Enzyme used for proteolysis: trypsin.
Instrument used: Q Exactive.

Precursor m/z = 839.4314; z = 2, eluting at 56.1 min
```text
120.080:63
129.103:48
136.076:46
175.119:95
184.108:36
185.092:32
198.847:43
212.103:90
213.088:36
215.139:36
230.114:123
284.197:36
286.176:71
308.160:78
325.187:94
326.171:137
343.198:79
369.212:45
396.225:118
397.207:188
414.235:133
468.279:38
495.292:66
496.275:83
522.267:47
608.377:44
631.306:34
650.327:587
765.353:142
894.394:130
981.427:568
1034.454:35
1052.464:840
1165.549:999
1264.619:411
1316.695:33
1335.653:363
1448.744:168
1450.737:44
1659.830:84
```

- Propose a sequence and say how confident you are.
  QTLAVLASEDGAAFER
Est. probability: 90%

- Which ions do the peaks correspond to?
  120.080 = Imm-F; 175.119 = y1; 212.103 = b2-H2O; 213.088 = b2-NH3; 215.139 = TL internal; 230.114 = b2; 284.197 = LAV internal; 286.176 = TLA internal; 325.187 = b3-H2O; 326.171 = b3-NH3; 343.198 = b3; 396.225 = b4-H2O; 397.207 = b4-NH3; 414.235 = b4; 495.292 = b5-H2O; 496.275 = b5-NH3; 522.267 = y4; 608.377 = b6-H2O; 650.327 = y6; 765.353 = y7; 894.394 = y8; 981.427 = y9; 1034.454 = y10-H2O; 1052.464 = y10; 1165.549 = y11; 1264.619 = y12; 1335.653 = y13; 1448.744 = y14

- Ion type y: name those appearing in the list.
  y1, y4, y6, y7, y8, y9, y10, y11, y12, y13 and y14.

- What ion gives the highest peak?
  You are looking at y11 at m/z 1165.549, which corresponds to the last 11 residues (LASEDGAAFER), charge 1+.